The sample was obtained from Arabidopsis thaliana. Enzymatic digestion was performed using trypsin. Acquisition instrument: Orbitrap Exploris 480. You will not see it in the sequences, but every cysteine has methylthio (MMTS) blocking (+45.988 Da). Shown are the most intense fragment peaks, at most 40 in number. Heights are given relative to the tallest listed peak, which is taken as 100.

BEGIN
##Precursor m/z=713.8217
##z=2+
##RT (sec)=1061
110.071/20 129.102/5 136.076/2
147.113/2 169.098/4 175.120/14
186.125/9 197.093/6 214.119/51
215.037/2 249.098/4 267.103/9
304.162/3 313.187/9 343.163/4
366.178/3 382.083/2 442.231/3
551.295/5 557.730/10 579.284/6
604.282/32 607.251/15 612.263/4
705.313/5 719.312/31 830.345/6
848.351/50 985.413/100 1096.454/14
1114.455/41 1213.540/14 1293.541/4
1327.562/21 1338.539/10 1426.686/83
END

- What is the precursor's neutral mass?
  From (m/z − 1.00728) × 2 we get 1425.629 Da.

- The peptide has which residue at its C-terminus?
  Arginine, R.

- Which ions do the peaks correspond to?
  175.120 = y(1)+ +R, 304.162 = y(2)+ +E, 604.282 = y(5)+ +GGW, 719.312 = y(6)+ +D, 848.351 = y(7)+ +E, 985.413 = y(8)+ +H, 1114.455 = y(9)+ +E, 557.730 = y(9)++, 1213.540 = y(10)+ +V, 1327.562 = y(11)+ +N, 214.119 = b(2)+ +VN, 313.187 = b(3)+ +V, 442.231 = b(4)+ +E, 579.284 = b(5)+ +H, 830.345 = y(7)-H2O+, 1096.454 = y(9)-H2O+, 197.093 = b(2)-NH3+, 186.125 = a(2)+, 551.295 = a(5)+, 705.313 = parent-NH3++, 343.163 = NVE internal, 366.178 = VEH internal, 110.071 = H immonium

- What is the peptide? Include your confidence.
    VNVEHEDGGWER, probability 0.99

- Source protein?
  T4O12.22 (Q9LQR7), residues 192 to 203 (other genes whose proteins hold it: 3).

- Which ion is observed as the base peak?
  Peak at m/z 985.413, assigned y(8)+: the last 8 residues (HEDGGWER), charge 1+.

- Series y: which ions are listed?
  y1, y2, y5, y6, y7, y8, y9, y10 and y11.